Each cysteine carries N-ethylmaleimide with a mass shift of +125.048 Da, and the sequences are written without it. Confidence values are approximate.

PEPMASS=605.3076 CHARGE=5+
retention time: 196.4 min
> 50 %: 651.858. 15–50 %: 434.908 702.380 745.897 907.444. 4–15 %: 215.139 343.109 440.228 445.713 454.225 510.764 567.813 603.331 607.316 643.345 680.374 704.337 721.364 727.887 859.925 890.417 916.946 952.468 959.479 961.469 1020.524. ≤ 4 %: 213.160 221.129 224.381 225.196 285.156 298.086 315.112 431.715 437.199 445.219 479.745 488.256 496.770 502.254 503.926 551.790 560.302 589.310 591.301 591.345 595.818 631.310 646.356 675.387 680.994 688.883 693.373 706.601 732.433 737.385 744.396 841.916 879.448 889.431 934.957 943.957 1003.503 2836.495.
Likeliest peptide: QLHDINWIVANCSTPANYYHILRR
Estimated confidence: 0.99
Mods: only the fixed ones; Monoisotopic mass: 3021.5032 Da; Precursor mass error: -0.5 ppm; Intensity explained: 78%; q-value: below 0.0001; From protein: 2-oxoglutarate dehydrogenase, mitochondrial (Ogdh1, A8JNU6); Residues: 813-836; Measured neutral mass: 3021.502 Da
Labelled peaks:
651.86 y10++
907.44 b7
745.90 y12++
434.91 y10+++
702.38 y11++
721.36 b6
603.33 y9++
859.93 y13++
454.23 b7++
952.47 y15++
567.81 y8++
890.42 b7-NH3
916.95 y14++
643.35 y10-NH3++
445.71 b7-NH3++
1020.52 b8
704.34 b6-NH3
510.76 b8++
607.32 b5
343.11 internal-NC
560.30 b9++
943.96 y15-NH3++
285.16 internal-VAN
595.82 b10++
889.43 b7-H2O
315.11 internal-NC-CO
693.37 y11-H2O++
213.16 internal-IV
445.22 b7-H2O++
551.79 b9-NH3++
502.25 b8-NH3++
589.31 b5-H2O
737.39 y12-NH3++
879.45 a7
1003.50 b8-NH3

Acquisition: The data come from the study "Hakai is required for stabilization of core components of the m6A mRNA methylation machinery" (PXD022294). The specimen is from Drosophila melanogaster. The sample: strain: S2R+; material: cells; genotype: control knockdown (lacZ dsRNA). Digested with trypsin. Spectra from Q Exactive Plus, fragmentation method HCD.